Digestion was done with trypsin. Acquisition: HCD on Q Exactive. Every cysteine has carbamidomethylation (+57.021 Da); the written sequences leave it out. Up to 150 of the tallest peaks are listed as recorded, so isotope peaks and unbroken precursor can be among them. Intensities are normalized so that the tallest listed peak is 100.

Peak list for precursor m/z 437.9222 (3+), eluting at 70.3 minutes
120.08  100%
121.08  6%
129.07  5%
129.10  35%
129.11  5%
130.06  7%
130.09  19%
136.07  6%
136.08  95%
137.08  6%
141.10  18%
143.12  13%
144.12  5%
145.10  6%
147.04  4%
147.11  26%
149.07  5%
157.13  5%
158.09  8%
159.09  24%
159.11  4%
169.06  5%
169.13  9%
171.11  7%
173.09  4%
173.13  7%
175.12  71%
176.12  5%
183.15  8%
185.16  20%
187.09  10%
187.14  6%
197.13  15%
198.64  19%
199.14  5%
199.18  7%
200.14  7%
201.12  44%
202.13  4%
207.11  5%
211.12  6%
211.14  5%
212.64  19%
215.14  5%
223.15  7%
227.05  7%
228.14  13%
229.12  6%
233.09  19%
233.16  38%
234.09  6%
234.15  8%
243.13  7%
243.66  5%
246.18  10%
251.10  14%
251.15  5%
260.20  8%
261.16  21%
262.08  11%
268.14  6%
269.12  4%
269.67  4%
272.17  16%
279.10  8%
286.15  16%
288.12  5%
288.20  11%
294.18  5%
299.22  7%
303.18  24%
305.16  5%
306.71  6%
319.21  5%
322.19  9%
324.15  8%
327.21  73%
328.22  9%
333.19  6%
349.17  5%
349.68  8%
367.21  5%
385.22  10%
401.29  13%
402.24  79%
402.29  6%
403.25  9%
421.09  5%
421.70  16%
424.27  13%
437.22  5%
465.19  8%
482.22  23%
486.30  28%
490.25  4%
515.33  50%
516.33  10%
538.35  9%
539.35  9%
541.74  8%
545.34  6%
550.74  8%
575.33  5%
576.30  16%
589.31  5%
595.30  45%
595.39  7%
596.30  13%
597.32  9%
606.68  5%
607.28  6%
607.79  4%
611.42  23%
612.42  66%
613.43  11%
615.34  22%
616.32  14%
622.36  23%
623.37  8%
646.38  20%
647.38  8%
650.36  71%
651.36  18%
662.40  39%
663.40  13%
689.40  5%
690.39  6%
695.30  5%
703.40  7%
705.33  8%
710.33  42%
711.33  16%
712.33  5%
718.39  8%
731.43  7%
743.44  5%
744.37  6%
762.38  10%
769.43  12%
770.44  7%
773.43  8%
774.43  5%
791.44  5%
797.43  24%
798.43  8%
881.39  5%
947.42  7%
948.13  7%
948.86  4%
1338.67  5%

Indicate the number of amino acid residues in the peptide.
Residues: 11.

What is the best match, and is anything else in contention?
ARVPPEFLVQR
Estimated confidence: 99%

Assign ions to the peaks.
120.08 = F immonium, 121.08 = F immonium isotope, 158.09 = y1-NH3+, 175.12 = y1+, 176.12 = y1+ isotope, 211.12 = b2-NH3+, 212.64 = b4++, 228.14 = b2+, 261.16 = b5++, 286.15 = y2-NH3+, 294.18 = internal-VPP, 299.22 = a3+, 303.18 = y2+, 324.15 = internal-PPE, 327.21 = b3+, 328.22 = b3+ isotope, 385.22 = y3-NH3+, 402.24 = y3+, 403.25 = y3+ isotope, 424.27 = b4+, 515.33 = y4+, 516.33 = y4+ isotope, 622.36 = a6+, 623.37 = a6+ isotope, 650.36 = b6+, 662.40 = y5+, 663.40 = y5+ isotope, 769.43 = a7+, 770.44 = a7+ isotope, 773.43 = y6-H2O+, 774.43 = y6-H2O+ isotope, 791.44 = y6+, 797.43 = b7+, 798.43 = b7+ isotope

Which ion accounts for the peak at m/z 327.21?
The m/z 327.21 peak is b3+, meaning the first 3 residues (ARV), charge 1+.

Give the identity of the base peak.
m/z 120.08, ion F immonium, the immonium ion of phenylalanine.

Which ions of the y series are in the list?
y1, y2, y3, y4, y5 and y6.

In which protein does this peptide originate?
Mannosyl-oligosaccharide glucosidase (MOGS, Q13724), residues 496 to 506.